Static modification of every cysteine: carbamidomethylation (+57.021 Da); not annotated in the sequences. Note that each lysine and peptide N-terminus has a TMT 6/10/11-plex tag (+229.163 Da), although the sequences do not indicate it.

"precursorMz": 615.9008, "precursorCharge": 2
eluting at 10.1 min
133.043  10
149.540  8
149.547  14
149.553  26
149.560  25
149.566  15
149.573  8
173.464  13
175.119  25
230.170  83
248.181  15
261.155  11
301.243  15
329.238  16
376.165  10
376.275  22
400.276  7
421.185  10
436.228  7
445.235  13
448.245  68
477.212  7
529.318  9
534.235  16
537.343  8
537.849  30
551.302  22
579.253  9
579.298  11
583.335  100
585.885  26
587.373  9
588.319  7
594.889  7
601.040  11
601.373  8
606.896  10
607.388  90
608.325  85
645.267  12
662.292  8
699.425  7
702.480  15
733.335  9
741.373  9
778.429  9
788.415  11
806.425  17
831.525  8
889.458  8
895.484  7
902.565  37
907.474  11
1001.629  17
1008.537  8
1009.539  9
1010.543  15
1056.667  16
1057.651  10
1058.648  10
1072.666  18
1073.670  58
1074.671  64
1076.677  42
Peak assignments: y1 +R = 175.119, y4 +AVK = 702.480, y5 +E = 831.525, y6 +A = 902.565, b1 +V = 329.238, b2 +A = 400.276, b3 +E = 529.318, b5 +AV = 699.425, a1 = 301.243, p-H2O^2+ = 606.896, p-NH3^2+ = 607.388, cleaved tag = 230.170
Possible peptides:
  VAEAVKR	0.98
Mods: only the fixed ones
Elemental formula: C49[13C]8H101N13[15N]2O14
Explained intensity: 24%
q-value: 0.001
From protein: homoisocitrate dehydrogenase (CTHT_0055150, G0SBX6)
Taxon: Chaetomium thermophilum
Observed mass: 1229.787 Da
Residues the ladder does not order: A4-V5

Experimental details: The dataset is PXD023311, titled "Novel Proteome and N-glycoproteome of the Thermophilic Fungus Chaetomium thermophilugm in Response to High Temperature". Sample source (organism): Thermochaetoides thermophila. Recorded for this sample: strain: CGMCC 3.17990; material: mycelium; medium: CCM medium; time: 3 days growth; temperature: 30, 50 and 55 °C mixed in one TMT set; fraction: 15. The enzyme used for digestion was trypsin. Recorded with HCD fragmentation (instrument: Q Exactive Plus).